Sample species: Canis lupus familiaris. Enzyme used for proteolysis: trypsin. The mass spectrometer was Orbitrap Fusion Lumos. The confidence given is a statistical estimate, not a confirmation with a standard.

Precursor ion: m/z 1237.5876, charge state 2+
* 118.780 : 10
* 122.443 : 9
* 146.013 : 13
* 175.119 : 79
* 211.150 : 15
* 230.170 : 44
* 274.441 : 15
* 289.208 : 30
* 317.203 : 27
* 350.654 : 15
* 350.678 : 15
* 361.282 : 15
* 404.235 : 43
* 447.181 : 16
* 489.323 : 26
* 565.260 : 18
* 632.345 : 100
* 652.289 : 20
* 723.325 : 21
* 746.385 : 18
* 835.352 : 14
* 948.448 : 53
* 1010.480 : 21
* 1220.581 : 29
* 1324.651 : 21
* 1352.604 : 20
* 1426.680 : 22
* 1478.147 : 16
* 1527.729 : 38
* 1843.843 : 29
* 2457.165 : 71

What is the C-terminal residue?
Arginine, R.

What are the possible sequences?
[+229.1629]-SSLDNSDTTSNLSSIASTSSDR
Confidence: confident

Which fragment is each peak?
y(1) 175.119 | tag ion 230.170 | a(1) 289.208 | b(1) 317.203 | b(2) 404.235 | y(4)-NH3 447.181 | a(3) 489.323 | y(5) 565.260 | b(4) 632.345 | y(6) 652.289 | y(7) 723.325 | b(5) 746.385 | b(7) 948.448 | y(10) 1010.480 | y(12)-NH3 1220.581 | y(13) 1324.651

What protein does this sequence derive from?
SMCR8-C9orf72 complex subunit (SMCR8, A0A8C0R9I0), residues 664 to 685.